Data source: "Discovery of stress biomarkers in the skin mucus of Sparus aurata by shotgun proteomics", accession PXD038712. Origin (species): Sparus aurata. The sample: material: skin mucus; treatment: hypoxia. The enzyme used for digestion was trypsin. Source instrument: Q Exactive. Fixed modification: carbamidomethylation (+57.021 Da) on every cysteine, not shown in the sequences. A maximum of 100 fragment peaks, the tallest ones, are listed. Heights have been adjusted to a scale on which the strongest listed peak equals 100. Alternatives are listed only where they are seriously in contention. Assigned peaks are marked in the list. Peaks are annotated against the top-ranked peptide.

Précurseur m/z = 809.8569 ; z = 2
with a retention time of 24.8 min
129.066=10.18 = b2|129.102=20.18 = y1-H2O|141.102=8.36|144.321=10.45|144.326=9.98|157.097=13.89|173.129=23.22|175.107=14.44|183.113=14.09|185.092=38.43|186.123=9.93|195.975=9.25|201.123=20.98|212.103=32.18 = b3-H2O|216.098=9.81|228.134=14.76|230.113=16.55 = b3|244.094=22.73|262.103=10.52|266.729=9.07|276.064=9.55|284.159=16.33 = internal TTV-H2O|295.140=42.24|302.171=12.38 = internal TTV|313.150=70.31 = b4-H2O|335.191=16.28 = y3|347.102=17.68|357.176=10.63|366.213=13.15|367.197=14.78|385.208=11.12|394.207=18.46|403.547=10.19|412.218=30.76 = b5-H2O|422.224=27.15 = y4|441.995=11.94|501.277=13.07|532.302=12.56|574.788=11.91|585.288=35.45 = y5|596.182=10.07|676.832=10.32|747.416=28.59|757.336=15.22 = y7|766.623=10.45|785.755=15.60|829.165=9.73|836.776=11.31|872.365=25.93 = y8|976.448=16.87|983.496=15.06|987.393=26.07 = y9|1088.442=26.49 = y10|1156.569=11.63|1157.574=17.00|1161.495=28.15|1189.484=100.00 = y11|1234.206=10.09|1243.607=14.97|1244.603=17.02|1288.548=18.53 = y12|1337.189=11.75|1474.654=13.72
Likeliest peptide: GATTVTTDDGDYSTSK (0.99)
Modifications: none
Precursor mass error: -0.8 ppm
Backbone bonds with an ion: 11 of 15
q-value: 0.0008
Protein's organism: Sparus aurata
Neutral mass: 1617.699 Da
Specificity: one end was not made by the enzyme